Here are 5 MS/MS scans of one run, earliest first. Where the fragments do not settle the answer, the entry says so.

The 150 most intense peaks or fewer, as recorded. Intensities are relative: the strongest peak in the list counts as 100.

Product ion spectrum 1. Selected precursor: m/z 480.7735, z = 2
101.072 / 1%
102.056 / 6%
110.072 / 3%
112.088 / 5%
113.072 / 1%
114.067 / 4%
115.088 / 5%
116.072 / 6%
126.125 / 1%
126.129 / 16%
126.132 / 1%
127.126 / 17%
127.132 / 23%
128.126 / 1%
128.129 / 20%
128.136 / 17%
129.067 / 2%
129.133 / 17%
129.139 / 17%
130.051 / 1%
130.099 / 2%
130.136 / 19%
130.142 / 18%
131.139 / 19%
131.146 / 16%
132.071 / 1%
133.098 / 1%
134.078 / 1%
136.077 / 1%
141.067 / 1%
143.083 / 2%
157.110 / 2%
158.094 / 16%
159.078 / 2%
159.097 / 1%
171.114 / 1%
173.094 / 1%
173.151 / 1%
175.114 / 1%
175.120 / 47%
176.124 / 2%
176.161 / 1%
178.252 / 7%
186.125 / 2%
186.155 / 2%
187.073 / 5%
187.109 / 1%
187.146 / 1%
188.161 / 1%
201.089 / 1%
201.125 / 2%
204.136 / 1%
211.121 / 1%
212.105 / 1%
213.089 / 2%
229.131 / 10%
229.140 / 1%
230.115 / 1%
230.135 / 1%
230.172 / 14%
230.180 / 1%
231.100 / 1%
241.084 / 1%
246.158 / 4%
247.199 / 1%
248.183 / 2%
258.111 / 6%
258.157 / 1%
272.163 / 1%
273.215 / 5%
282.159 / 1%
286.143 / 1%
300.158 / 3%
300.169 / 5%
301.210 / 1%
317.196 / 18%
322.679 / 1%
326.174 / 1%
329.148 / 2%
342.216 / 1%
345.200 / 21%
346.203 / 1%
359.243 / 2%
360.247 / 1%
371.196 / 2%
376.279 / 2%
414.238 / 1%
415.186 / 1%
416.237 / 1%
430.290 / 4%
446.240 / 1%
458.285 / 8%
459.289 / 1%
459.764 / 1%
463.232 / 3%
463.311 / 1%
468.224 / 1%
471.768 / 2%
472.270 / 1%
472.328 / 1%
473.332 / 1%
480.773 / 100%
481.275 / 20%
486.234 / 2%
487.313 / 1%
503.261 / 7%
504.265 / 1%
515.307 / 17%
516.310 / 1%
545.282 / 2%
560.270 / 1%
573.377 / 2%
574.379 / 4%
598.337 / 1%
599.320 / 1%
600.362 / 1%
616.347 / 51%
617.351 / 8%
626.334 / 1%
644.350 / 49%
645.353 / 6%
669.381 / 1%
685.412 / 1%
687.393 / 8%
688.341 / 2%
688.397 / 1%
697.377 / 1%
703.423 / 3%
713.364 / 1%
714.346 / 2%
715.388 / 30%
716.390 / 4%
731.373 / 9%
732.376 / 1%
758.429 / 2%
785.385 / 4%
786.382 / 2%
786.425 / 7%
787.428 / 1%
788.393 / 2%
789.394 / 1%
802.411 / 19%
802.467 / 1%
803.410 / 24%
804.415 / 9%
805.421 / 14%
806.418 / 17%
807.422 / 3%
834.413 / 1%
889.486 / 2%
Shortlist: unknown
Measured neutral mass: 959.532 Da

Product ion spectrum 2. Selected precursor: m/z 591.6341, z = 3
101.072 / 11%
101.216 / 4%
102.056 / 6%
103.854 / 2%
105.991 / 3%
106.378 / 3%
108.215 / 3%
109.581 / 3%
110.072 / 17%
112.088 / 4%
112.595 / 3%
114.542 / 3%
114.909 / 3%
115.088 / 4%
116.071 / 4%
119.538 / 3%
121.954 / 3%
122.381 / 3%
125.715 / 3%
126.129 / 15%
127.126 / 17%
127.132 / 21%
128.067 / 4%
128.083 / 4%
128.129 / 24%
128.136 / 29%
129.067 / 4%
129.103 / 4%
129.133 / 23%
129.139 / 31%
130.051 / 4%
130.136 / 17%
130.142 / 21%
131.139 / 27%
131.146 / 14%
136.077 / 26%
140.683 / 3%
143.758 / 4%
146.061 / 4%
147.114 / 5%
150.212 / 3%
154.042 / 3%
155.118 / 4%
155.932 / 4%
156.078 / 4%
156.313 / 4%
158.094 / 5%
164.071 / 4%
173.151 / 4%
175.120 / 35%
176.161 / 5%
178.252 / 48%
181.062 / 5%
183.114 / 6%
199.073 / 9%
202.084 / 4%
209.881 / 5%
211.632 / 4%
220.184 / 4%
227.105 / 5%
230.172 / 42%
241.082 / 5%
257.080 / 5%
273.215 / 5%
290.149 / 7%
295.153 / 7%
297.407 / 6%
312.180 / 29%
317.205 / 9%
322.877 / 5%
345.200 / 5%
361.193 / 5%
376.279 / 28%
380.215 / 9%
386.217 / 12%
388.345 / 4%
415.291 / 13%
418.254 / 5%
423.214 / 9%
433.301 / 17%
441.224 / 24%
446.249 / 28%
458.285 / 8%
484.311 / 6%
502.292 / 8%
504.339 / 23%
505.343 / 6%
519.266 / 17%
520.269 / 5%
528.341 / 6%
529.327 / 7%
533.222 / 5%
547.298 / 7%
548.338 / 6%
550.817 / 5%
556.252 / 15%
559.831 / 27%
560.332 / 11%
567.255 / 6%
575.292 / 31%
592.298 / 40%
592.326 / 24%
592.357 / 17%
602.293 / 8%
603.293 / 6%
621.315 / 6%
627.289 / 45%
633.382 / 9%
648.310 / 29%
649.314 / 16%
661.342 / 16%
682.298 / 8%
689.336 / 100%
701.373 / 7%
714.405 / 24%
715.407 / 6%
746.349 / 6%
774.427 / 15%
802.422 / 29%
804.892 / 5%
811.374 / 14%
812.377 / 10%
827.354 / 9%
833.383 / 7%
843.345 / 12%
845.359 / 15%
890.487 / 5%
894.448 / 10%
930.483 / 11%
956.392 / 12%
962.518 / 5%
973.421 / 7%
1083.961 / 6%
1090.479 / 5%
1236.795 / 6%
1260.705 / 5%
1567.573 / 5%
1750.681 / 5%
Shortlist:
* (tmt)-SSDEYQNSEAGK(tmt) (fairly confident)
Cleavages seen: 8 of 11; Measured neutral mass: 1771.880 Da
Ions assigned: 101.07 = Imm-Q; 102.06 = Imm-E; 126.13 = reporter; 127.13 = reporter; 127.13 = reporter; 128.13 = reporter; 128.14 = reporter; 129.13 = reporter; 129.14 = reporter; 130.14 = reporter; 130.14 = reporter; 131.14 = reporter; 131.15 = reporter; 136.08 = Imm-Y; 230.17 = tag ion; 317.21 = b1; 376.28 = y1; 415.29 = y2-H2O; 433.30 = y2; 504.34 = y3; 505.34 = y3 isotope; 519.27 = b3; 520.27 = b3 isotope; 633.38 = y4; 648.31 = b4; 649.31 = b4 isotope; 811.37 = b5; 812.38 = b5 isotope; 962.52 = y7

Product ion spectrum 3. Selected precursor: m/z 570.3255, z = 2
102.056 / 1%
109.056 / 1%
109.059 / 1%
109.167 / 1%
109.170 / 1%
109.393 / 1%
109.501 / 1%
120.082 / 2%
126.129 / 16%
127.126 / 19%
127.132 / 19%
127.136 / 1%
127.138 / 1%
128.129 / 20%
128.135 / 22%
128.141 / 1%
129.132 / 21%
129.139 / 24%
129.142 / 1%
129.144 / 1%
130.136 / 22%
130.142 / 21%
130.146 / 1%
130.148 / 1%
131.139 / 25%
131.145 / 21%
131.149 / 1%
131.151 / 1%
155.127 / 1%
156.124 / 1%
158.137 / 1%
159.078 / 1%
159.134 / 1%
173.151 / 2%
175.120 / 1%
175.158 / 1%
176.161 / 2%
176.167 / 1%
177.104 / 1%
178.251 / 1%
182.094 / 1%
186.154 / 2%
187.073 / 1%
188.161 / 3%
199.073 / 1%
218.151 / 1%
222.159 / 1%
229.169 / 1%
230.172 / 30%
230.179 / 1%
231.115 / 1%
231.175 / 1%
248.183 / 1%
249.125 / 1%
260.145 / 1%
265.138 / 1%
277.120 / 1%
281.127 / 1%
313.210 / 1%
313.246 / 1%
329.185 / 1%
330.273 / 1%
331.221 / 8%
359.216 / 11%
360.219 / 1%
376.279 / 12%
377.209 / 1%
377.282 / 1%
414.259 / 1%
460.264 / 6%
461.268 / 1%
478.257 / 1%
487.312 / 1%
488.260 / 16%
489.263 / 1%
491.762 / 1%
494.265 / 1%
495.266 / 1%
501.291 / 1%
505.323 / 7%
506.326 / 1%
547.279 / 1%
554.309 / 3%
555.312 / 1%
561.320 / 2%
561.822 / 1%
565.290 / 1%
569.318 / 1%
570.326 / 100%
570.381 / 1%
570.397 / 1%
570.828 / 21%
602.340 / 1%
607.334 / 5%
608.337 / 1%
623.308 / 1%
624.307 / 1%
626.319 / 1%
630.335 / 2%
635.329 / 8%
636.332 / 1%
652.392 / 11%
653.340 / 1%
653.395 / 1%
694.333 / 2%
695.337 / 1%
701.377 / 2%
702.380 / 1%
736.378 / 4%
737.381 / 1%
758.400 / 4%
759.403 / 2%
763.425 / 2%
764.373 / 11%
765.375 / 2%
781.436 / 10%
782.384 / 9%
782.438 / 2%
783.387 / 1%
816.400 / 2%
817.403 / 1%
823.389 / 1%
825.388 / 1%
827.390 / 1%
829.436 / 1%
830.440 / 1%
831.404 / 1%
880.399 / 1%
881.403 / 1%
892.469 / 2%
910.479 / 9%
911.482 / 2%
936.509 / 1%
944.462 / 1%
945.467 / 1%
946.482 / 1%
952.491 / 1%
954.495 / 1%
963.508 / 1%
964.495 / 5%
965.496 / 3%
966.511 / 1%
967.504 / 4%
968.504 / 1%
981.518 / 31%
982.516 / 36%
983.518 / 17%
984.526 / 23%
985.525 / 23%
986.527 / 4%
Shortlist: unknown
Measured neutral mass: 1138.636 Da

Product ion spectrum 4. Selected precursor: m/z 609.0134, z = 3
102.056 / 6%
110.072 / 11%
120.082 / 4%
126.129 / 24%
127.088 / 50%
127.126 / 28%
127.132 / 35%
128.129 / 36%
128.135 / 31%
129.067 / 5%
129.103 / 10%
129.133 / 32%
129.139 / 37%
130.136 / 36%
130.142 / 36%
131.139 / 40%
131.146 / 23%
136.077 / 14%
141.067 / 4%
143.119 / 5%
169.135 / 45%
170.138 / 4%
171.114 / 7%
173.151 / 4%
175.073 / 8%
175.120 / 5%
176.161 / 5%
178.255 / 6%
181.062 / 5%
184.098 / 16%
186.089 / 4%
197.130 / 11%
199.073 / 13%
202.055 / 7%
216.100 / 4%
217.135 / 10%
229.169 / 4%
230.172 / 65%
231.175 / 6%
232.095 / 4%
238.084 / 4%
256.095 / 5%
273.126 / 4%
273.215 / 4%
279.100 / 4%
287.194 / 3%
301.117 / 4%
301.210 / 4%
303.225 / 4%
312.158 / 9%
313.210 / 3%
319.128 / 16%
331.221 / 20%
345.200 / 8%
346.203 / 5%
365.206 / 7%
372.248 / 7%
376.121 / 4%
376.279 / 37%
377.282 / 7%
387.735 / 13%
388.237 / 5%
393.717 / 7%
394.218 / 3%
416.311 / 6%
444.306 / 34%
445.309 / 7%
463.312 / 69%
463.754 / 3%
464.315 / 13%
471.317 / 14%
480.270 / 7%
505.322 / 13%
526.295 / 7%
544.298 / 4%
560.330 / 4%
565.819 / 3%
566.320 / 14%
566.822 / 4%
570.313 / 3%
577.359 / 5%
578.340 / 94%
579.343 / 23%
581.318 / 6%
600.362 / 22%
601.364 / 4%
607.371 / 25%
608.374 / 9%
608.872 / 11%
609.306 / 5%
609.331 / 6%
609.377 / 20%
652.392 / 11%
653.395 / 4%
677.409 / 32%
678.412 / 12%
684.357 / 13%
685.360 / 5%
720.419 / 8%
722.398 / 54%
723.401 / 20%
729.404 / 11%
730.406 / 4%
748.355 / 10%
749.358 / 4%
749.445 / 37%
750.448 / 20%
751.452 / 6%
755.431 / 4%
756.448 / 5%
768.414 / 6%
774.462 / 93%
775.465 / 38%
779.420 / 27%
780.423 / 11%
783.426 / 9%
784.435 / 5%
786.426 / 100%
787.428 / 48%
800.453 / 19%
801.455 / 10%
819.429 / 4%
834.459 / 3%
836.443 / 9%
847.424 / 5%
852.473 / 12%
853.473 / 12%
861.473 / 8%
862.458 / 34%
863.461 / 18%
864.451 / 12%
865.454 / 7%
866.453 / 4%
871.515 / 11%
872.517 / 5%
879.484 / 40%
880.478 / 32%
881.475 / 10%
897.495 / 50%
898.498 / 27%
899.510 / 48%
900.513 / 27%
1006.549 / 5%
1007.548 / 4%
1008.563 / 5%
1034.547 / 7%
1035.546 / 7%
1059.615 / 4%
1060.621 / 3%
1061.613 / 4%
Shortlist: not identified
Measured neutral mass: 1824.018 Da

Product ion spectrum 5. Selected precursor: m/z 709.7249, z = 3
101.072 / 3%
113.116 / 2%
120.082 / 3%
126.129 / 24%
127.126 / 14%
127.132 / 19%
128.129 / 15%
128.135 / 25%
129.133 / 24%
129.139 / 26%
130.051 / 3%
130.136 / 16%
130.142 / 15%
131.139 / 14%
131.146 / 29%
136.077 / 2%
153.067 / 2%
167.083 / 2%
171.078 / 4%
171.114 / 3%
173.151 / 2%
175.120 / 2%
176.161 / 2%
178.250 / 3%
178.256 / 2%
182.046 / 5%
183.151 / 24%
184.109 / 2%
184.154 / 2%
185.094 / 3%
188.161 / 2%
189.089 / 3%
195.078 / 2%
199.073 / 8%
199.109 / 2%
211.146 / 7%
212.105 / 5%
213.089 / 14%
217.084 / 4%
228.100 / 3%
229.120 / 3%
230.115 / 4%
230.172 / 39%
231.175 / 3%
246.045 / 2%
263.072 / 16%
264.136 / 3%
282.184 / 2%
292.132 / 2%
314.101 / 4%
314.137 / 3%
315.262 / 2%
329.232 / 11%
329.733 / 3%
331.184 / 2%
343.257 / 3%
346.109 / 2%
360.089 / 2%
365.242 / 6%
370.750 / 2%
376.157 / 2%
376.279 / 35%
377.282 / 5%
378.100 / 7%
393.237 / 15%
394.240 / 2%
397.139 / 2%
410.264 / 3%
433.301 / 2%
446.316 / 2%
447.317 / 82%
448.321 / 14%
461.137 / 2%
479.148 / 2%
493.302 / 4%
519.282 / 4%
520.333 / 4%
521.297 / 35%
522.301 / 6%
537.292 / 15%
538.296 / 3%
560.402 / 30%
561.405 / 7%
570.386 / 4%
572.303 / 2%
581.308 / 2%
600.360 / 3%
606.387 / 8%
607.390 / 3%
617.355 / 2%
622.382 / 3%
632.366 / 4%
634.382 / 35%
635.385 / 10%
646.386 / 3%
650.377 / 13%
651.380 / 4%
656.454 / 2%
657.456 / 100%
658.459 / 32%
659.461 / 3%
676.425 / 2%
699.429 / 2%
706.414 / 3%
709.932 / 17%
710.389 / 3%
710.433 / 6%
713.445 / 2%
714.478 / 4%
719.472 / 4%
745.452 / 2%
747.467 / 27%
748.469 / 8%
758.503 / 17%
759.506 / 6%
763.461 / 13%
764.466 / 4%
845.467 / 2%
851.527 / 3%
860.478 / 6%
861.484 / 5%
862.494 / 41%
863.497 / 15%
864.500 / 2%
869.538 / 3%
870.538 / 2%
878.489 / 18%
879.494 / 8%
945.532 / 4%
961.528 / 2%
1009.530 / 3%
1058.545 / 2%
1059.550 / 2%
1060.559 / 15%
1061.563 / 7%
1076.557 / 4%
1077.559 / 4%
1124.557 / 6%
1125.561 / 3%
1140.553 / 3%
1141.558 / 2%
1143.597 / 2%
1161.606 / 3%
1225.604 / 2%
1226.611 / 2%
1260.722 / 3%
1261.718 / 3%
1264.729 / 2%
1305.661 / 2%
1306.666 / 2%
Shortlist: unidentified
Measured neutral mass: 2126.153 Da

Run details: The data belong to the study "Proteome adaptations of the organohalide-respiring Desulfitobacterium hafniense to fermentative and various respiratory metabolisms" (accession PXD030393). Source species: Desulfitobacterium hafniense DCB-2. The sample: strain: DCB-2; material: cells; extract: OFF-Gel peptide fraction; fraction: 01. The sample was digested using trypsin. Fragment spectra were generated by HCD and measured on Orbitrap Fusion Lumos.